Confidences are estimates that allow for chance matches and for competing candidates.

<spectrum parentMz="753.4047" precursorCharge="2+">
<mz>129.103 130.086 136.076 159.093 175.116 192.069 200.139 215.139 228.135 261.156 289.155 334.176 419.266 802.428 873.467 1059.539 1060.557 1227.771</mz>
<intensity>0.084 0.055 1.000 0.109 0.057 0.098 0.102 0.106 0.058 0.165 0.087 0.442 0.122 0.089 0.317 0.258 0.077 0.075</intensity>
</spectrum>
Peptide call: LGYLWAEGELINK, 90%
Molecular formula: C71H108N16O20
Calculated mass: 1504.7926 Da
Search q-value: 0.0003
Protein's organism: Bacillus subtilis
Neutral mass: 1504.795 Da
Order taken from the database: L1-Y3, E7-I11, N12-K13
Identified fragments: 129.103 is y1-H2O; 130.086 is y1-NH3; 136.076 is Y immonium; 159.093 is W immonium; 200.139 is int(IN-CO); 228.135 is int(IN); 261.156 is y2; 334.176 is b3; 802.428 is y7; 873.467 is y8; 1059.539 is y9

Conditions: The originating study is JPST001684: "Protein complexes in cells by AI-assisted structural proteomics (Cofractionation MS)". The sample is from Bacillus subtilis subsp. subtilis str. 168. Peptides were generated by digestion with trypsin. Spectra were acquired on Q Exactive.